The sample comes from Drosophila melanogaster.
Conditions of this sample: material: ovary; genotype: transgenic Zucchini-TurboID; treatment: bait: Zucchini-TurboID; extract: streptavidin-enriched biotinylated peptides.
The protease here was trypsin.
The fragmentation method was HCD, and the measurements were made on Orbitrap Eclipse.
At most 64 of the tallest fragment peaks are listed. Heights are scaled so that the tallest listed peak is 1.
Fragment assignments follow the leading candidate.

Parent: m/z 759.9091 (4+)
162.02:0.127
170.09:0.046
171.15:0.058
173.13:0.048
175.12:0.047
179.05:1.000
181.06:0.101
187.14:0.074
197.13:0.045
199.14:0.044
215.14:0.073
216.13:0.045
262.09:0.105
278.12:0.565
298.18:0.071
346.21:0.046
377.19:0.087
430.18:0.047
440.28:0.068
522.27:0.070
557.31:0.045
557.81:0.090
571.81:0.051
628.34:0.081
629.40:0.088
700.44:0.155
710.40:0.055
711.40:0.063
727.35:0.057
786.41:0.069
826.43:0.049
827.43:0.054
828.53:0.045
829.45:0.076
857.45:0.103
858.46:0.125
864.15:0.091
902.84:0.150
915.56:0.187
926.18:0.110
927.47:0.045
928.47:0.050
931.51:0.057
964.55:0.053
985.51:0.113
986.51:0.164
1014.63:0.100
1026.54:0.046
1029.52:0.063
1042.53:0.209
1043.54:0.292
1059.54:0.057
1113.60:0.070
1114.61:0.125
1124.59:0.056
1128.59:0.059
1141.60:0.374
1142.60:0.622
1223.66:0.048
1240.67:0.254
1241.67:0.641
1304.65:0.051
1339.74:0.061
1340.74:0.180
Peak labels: 346.21 y(4)+, 629.40 y(7)+ +GII, 700.44 y(8)+ +A, 828.53 y(9)+ +K, 915.56 y(10)+ +S, 1014.63 y(11)+ +V, 262.09 b(2)+ +NM(+15.99), 430.18 b(4)-H2O+
Likeliest peptide: NM(+15.99)SVIAHVDHGKSTLTDSLVSKAGIIAGAK, 60%